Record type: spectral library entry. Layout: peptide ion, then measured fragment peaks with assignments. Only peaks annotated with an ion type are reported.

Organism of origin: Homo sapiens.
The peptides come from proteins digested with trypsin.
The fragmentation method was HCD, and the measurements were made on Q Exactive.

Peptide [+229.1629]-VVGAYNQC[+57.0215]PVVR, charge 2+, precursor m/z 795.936
#1 133.043 | 68 <imm. C(cam)>
#2 136.076 | 63 <imm. Y>
#3 169.133 | 91 <PV-28 internal>
#4 175.119 | 323 <y1>
#5 197.129 | 62 <PV internal>
#6 230.170 | 1000 <tag ion>
#7 243.109 | 60 <NQ internal>
#8 257.161 | 82 <y2-17>
#9 301.244 | 360 <a1>
#10 329.239 | 447 <b1>
#11 357.159 | 67 <C[+57.0215]PV internal>
#12 428.307 | 160 <b2>
#13 453.282 | 136 <y4-17>
#14 470.309 | 135 <y4>
#15 485.329 | 123 <b3>
#16 556.367 | 206 <b4>
#17 719.430 | 157 <b5>
#18 833.473 | 172 <b6>
#19 961.532 | 131 <b7>
#20 1035.505 | 61 <y8>
#21 1093.565 | 62 <a8>
#22 1106.538 | 63 <y9>
#23 1121.559 | 110 <b8>
#24 1163.563 | 380 <y10>
#25 1262.631 | 464 <y11>
Posterior probability: 99%